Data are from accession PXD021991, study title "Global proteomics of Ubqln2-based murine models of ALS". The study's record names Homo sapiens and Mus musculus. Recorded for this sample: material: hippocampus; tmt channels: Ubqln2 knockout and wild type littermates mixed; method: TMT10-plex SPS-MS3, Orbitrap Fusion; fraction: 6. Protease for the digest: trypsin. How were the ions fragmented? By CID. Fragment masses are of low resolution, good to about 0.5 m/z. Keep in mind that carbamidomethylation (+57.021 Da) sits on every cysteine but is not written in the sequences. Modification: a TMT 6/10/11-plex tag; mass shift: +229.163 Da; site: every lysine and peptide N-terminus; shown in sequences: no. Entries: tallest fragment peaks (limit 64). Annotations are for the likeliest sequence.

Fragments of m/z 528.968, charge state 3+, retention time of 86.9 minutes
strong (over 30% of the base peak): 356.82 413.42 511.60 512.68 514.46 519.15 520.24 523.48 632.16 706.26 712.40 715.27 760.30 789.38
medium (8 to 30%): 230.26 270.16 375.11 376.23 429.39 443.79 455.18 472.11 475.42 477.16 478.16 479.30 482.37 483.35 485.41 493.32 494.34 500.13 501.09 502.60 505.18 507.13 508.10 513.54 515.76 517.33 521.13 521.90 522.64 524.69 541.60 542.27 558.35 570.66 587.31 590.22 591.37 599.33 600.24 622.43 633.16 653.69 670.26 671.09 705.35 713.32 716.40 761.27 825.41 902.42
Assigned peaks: 375.11 [y3 +EAR], 632.16 [y5 +EQ], 760.30 [y6 +Q], 599.33 [b4], 712.40 [b5 +L], 825.41 [b6 +L], 413.42 [b6^2], 477.16 [b7^2 +Q], 670.26 [b10^2 +EQE], 706.26 [b11^2 +A], 600.24 [b4 iso1], 633.16 [y5 iso1], 713.32 [b5 iso1], 761.27 [y6 iso1]
Top hit: AAVQLLQEQEAR
ID confidence: fairly high
Modified residues: only the fixed ones
Matched intensity: 26%
Cleavages seen: 7 of 11
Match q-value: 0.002
Neutral mass: 1583.882 Da